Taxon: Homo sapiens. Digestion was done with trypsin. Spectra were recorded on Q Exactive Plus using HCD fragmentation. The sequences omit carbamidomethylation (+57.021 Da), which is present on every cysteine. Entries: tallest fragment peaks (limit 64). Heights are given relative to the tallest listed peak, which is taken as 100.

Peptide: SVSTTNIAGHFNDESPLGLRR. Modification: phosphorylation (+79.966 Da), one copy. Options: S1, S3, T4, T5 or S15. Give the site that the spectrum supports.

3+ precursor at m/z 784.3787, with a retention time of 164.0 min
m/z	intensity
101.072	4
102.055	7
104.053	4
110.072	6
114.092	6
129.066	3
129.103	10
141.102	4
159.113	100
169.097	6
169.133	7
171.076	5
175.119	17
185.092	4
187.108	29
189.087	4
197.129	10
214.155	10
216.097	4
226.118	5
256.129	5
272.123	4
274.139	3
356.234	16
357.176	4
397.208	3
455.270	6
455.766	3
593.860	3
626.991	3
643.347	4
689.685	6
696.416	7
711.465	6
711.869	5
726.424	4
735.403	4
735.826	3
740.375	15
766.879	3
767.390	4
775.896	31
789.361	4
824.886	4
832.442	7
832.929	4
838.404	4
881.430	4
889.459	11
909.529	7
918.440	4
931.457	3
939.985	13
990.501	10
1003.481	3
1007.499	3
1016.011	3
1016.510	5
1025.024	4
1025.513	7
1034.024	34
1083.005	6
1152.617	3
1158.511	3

A fit to y13(2+) at 789.361, y14(2+) at 824.886 and y15(2+) at 881.430 is obtained with S15 and not with T5. When tested against y13(2+) at 789.361, y14(2+) at 824.886 and y15(2+) at 881.430, the placement at S15 holds and the placement at T4 does not. Ion(s) y13(2+) at 789.361, y14(2+) at 824.886 and y15(2+) at 881.430: match for S15, no match for S3. Site assignment: S15 (SVSTTNIAGHFNDES[Phospho]PLGLRR).

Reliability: confident, 99%
Peak labels: internal AG-CO 101.072, imm(E) 102.055, imm(H) 110.072, internal AG 129.066, a2 159.113, b2-H2O 169.097, internal ST-H2O 171.076, y1 175.119, b2 187.108, internal ST 189.087, internal TN 216.097, b3-H2O 256.129, b3 274.139, y6(2+) 356.234, b4-H2O 357.176, y8-H3PO4(2+) 455.270, y11-H3PO4(2+) 643.347, y6 711.465, y12-H3PO4(2+) 711.869, y13-H3PO4(2+) 740.375, y14-H3PO4(2+) 775.896, y13(2+) 789.361, y14(2+) 824.886, y15-H3PO4(2+) 832.442, y15(2+) 881.430, y16-H3PO4(2+) 889.459, y8-H3PO4 909.529, y17-H3PO4(2+) 939.985, y18-H3PO4(2+) 990.501, y8 1007.499, y19-H3PO4(2+) 1034.024, y19(2+) 1083.005